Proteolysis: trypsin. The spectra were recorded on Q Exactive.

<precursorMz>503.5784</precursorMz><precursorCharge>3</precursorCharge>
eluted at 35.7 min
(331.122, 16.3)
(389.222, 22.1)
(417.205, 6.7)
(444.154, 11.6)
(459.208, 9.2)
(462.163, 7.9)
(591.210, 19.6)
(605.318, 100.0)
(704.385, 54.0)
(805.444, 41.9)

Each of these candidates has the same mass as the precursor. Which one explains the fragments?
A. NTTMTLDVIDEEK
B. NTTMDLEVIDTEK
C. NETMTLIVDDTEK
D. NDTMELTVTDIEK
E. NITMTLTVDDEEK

Answer: D
Matching the b and y ions to the spectrum gives 0 for A, 2 for B, 0 for C, 6 for D and 0 for E.

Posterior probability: 99%
Assignments:
- 331.122: b3
- 444.154: b4-H2O
- 459.208: int TDIE
- 462.163: b4
- 591.210: b5
- 605.318: y5
- 704.385: y6
- 805.444: y7